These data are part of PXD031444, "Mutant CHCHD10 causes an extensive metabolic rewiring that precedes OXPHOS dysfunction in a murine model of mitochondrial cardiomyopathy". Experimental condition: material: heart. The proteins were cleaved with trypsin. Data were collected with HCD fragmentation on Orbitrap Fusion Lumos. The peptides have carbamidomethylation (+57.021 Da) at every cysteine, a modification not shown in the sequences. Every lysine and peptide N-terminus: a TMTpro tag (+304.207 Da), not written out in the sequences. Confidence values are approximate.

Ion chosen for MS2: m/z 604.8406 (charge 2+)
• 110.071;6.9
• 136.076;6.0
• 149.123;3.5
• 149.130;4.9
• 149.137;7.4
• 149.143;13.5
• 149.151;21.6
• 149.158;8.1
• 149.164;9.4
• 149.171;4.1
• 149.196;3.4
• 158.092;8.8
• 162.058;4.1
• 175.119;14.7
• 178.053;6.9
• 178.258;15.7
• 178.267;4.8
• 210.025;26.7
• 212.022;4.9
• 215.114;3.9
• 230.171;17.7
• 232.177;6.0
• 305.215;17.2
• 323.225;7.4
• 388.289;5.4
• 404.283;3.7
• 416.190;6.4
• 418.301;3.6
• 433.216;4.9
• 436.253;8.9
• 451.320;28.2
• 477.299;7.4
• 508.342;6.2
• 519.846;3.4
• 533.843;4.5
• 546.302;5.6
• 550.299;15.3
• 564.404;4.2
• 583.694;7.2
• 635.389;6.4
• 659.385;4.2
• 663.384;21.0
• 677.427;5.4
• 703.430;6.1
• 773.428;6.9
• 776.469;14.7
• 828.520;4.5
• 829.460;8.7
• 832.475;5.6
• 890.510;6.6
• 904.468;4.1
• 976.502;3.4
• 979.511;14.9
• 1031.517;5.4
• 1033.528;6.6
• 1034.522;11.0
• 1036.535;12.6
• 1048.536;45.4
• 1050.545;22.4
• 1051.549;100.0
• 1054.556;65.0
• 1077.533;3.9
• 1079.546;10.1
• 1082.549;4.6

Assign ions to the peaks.
- y1-NH3, 158.092
- y1, 175.119
- y2-NH3, 215.114
- whole tag, 305.215
- y4-NH3, 416.190
- y4, 433.216
- b1, 436.253
- y5, 546.302
- b2, 550.299
- a3, 635.389
- y6, 659.385
- b3, 663.384
- y7, 773.428
- b4, 776.469
- b5, 890.510

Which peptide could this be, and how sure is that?
1) MNILNSGR [0.99]

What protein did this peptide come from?
Complex I assembly factor ACAD9, mitochondrial (Acad9, Q8JZN5), residues 301 to 308.